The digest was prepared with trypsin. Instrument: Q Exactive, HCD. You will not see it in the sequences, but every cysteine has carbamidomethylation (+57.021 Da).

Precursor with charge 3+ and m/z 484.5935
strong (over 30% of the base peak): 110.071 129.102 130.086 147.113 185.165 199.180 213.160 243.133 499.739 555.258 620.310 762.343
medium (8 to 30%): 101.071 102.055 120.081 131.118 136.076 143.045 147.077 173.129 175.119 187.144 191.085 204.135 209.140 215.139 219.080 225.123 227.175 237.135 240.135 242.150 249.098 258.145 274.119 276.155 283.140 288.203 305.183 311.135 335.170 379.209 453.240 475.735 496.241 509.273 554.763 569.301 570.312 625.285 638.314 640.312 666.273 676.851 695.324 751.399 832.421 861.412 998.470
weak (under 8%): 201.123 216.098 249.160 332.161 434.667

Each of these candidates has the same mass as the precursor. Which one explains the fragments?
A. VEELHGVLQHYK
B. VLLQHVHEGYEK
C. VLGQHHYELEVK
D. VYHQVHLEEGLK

B, which is VLLQHVHEGYEK. The matched b and y ions number 2 for A, 11 for B, 4 for C and 2 for D.

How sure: very high
Peak annotations: 147.11 -> y1, 276.16 -> y2, 496.24 -> y4, 625.29 -> y5, 762.34 -> y6, 861.41 -> y7, 998.47 -> y8, 499.74 -> y8 2+, 620.31 -> y10 2+, 676.85 -> y11 2+, 213.16 -> b2, 129.10 -> y1-H2O, 130.09 -> y1-NH3, 258.15 -> y2-H2O, 554.76 -> y9-H2O 2+, 555.26 -> y9-NH3 2+, 185.17 -> a2, 199.18 -> int. LL-CO, 209.14 -> int. HV-CO, 227.18 -> int. LL, 237.14 -> int. HV, 242.15 -> int. LQ, 379.21 -> int. LQH, 101.07 -> imm. Q, 102.06 -> imm. E, 110.07 -> imm. H, 136.08 -> imm. Y